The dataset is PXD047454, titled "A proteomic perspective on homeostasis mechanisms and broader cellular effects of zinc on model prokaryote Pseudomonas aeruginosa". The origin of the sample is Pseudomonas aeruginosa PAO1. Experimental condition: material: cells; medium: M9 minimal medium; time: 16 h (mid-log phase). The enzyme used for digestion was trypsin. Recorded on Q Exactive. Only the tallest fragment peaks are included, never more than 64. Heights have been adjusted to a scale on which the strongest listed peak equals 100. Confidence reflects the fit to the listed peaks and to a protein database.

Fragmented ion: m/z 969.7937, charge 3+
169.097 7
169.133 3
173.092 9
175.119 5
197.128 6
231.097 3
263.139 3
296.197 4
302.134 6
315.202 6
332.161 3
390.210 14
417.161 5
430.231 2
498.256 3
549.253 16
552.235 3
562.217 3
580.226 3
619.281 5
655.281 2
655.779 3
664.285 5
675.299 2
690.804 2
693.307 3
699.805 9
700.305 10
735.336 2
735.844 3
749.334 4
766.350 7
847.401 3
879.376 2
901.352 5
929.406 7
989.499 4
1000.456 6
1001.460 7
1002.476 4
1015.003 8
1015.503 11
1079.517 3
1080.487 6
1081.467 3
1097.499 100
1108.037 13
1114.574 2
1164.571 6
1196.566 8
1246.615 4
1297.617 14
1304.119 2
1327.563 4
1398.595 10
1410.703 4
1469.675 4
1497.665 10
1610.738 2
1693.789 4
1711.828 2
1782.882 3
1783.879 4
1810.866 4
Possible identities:
1) TAEDYLGEPVTEAVITVPAYFNDSQR + a sodium ion in place of a proton (+21.982 Da) (site open) (highly likely, 90%)
Protein match: Chaperone protein DnaK (dnaK, Q9HV43)
Species: Pseudomonas aeruginosa
Peak assignments: 169.097 internal PA, 169.133 internal PV-CO, 173.092 b2, 175.119 y1, 197.128 internal PV, 231.097 internal TE, 302.134 b3, 332.161 internal PAY, 390.210 y3, 417.161 b4, 498.256 internal PVTEA, 549.253 y9 2+, 562.217 b5-H2O, 580.226 b5, 619.281 y5, 675.299 b6-H2O, 693.307 b6, 766.350 y6, 901.352 b8, 929.406 y7, 1000.456 y8, 1001.460 y8 isotope, 1079.517 y19 2+, 1080.487 y9-NH3, 1097.499 y9, 1108.037 y20 2+, 1164.571 y21 2+, 1196.566 y10, 1297.617 y11, 1327.563 b12, 1398.595 b13, 1410.703 y12, 1469.675 a14, 1497.665 b14, 1610.738 b15, 1693.789 b16-H2O, 1782.882 a17, 1783.879 a17 isotope, 1810.866 b17